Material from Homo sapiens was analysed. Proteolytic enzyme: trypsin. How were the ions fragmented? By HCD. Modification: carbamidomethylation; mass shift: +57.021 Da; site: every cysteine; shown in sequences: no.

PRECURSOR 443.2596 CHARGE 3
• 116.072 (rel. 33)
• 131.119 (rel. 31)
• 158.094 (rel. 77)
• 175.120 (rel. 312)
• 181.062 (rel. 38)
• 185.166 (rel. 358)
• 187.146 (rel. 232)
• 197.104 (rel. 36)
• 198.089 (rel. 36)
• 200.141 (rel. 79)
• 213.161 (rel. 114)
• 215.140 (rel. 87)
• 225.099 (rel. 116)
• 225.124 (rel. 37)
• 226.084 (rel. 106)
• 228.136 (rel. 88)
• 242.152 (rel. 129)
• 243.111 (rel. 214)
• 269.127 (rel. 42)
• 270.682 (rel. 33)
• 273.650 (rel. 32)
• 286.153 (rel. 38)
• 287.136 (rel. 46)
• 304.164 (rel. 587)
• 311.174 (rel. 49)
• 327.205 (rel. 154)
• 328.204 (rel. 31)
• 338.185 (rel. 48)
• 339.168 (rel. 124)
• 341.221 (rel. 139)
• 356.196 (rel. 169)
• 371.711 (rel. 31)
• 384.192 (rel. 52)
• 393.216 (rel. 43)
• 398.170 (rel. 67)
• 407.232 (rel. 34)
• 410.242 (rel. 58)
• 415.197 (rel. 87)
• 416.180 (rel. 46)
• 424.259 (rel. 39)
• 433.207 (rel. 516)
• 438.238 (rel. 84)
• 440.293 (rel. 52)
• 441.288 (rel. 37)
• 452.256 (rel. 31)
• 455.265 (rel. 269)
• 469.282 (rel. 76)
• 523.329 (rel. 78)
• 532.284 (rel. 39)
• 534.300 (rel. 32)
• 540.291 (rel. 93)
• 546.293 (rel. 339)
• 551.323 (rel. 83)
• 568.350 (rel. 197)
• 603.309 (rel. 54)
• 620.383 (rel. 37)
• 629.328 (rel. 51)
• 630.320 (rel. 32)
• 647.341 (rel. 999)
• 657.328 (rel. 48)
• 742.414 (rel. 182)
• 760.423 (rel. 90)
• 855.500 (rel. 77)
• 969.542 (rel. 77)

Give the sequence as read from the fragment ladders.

With a charge of 3+, the precursor at m/z 443.2596 amounts to 1326.757 Da as a neutral molecule.

The y ions, taken from the C-terminus, build up from water plus a proton (19.018):
y1 175.120: +156.102 = R
y2 304.164: +129.044 = E
y3 433.207: +129.043 = E
y4 546.293: +113.086 = L/I
y5 647.341: +101.048 = T
y6 760.423: +113.082 = L/I
Spacing between the final y ion and MH+: 567.34 = residues left unassigned

Series: b; read from: N-terminus; start: a proton (1.007):
b2 213.161: +212.154 = a gap that may be L/I + V (this step gives no order)
b3 341.221: +128.060 = Q
b4 455.265: +114.044 = N
b5 568.350: +113.085 = L/I

The steps fix <gap 212.154>QNLLTLEER, where a mass stands for residues that they leave open. Leu and Ile weigh the same, so both are written L.

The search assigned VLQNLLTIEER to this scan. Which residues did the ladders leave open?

VL accounts for the 212.154 gap (calc. 212.152).
Peptide mass: 1326.751 Da (calculated).

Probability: 99%
Interpreted peaks:
158.094: y1-NH3
175.120: y1
185.166: a2
187.146: internal LT-CO
200.141: internal NL-CO
213.161: b2
215.140: internal LT
228.136: internal NL
242.152: internal LQ
243.111: internal QN
273.650: y4++
286.153: y2-H2O
287.136: y2-NH3
304.164: y2
341.221: b3
356.196: internal LQN
371.711: y6-H2O++
415.197: y3-H2O
416.180: y3-NH3
433.207: y3
438.238: b4-NH3
455.265: b4
469.282: internal LQNL
546.293: y4
551.323: b5-NH3
568.350: b5
629.328: y5-H2O
630.320: y5-NH3
647.341: y5
742.414: y6-H2O
760.423: y6
855.500: y7-H2O
969.542: y8-H2O